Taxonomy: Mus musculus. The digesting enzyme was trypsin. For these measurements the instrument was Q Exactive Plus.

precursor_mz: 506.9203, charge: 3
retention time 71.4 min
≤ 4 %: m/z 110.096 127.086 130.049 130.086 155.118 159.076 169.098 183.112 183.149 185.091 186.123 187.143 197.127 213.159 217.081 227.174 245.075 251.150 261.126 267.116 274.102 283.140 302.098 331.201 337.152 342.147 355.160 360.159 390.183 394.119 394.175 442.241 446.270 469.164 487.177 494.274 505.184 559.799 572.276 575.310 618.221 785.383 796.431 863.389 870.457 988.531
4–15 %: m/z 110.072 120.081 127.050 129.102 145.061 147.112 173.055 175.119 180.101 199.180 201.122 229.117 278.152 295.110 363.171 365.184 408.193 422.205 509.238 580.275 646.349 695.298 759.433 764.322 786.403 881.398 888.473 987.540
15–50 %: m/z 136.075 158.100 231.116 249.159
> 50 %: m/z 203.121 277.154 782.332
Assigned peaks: y1 = 147.112 | y4 = 446.270 | y5 = 575.310 | y6 = 646.349 | y7 = 759.433 | y8 = 888.473 | y9 = 987.540 | y9(2+) = 494.274 | y10(2+) = 559.799 | b2 = 173.055 | b3 = 302.098 | y1-H2O = 129.102 | y1-NH3 = 130.086 | y8-H2O = 870.457 | a2 = 145.061 | a3 = 274.102
Putative peptide: GDEVMVELAENGKK - highly likely, 90%
Mods: none; Theoretical neutral mass: 1517.7396 Da; Error: -0.3 ppm; Explained intensity: 13%; Bonds covered: 10 of 13; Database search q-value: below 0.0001; Protein: Myosin-10 (Myh10, Q61879); Neutral mass: 1517.739 Da; Order taken from the database: G1-D2, N11-K13